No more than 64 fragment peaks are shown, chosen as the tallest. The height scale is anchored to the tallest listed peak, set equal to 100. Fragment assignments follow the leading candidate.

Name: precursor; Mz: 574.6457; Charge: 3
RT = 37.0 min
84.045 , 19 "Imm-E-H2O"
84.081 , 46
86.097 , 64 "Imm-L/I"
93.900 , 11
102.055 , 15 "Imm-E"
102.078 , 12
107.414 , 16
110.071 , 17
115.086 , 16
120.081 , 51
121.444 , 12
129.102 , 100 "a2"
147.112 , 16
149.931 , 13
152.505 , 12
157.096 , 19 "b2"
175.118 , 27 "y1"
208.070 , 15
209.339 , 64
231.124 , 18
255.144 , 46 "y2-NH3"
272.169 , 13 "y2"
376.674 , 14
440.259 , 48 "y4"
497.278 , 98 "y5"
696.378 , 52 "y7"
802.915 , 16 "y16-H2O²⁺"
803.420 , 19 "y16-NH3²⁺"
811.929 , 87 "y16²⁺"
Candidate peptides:
#1 VGSSLRPSLEAQGPAPR	0.90
Modified residues: none
Bonds covered: 7 of 16
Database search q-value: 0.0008
From protein: Zinc finger piccolo-type domain-containing protein (BSN, A0ABI7ZKT6)
Residues the ladder does not order: S3-E10, A11-Q12, P14-A15

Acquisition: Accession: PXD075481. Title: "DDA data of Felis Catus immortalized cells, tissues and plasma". This one is from Felis catus. Peptides were generated by digestion with trypsin. Measured on Q Exactive HF (HCD).